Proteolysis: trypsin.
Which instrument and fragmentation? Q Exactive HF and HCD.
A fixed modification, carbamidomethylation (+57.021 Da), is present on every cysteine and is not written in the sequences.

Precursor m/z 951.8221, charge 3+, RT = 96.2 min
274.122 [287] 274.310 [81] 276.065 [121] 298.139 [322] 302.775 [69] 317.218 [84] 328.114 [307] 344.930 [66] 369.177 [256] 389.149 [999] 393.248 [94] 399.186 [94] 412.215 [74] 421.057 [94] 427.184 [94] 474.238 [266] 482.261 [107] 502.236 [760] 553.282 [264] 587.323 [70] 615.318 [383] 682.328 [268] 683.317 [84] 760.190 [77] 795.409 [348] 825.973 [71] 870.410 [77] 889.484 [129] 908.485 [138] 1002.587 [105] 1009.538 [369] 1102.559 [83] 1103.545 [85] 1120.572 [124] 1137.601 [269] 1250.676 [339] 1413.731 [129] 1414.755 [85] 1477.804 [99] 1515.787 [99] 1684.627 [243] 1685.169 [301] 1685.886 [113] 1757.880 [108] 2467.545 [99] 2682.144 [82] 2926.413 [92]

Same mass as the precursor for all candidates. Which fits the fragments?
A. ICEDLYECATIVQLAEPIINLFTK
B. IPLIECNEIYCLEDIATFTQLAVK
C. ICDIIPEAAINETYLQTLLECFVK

C, peptide ICDIIPEAAINETYLQTLLECFVK. How many b and y ions match? 1 for A, 1 for B and 14 for C.

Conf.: 99%
Labelled peaks:
393.248 y3
553.282 y4
682.328 y5
795.409 y6
908.485 y7
1009.538 y8
1137.601 y9
1250.676 y10
1413.731 y11
1757.880 y14
274.122 b2
389.149 b3
502.236 b4
615.318 b5
1120.572 y9-NH3
474.238 a4
587.323 a5
276.065 internal-CD
298.139 internal-PEA
369.177 internal-PEAA
482.261 internal-PEAAI